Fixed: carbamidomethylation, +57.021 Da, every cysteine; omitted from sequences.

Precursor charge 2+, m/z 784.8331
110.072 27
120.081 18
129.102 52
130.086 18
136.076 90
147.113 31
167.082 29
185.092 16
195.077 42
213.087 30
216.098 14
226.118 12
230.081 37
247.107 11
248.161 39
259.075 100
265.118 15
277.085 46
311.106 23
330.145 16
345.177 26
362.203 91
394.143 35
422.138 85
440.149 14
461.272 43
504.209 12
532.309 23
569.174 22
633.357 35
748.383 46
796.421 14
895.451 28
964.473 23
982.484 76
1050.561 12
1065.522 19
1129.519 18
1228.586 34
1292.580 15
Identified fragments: {"147.113": "y1 +K", "248.161": "y2 +T", "362.203": "y3 +N", "461.272": "y4 +V", "532.309": "y5 +A", "633.357": "y6 +T", "748.383": "y7 +D", "895.451": "y8 +F", "982.484": "y9 +S", "1129.519": "y10 +M[Oxidation]", "1292.580": "y11 +Y", "277.085": "b2 +EM[Oxidation]", "440.149": "b3 +Y", "129.102": "y1-H2O", "130.086": "y1-NH3", "345.177": "y3-NH3", "964.473": "y9-H2O", "1065.522": "y10-CH4SO", "1228.586": "y11-CH4SO", "213.087": "b2-CH4SO", "259.075": "b2-H2O", "422.138": "b3-H2O", "569.174": "b4-H2O", "216.098": "NT internal", "311.106": "M[Oxidation]Y internal", "120.081": "immonium F", "136.076": "immonium Y"}
First choice: EM[Oxidation]YM[Oxidation]SFDTAVNTK, probability 0.99
Modifications: oxidation on M2 and oxidation on M4
Elemental formula: C66H101N15O25S2
Monoisotopic mass: 1567.6534 Da
Explained intensity: 79%
Cleavages seen: 11 of 12
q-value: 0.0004
Species: Plasmodium falciparum
Neutral mass: 1567.652 Da
Order taken from the database: E1-M2

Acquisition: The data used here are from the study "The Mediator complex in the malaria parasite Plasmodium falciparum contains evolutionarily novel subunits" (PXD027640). The sample originates from Plasmodium falciparum 3D7. Recorded for this sample: strain: 3D7; genotype: PfMed31 HA-tagged; treatment: bait: PfMed31-HA. Digested with trypsin. What were the spectra measured on? Q Exactive.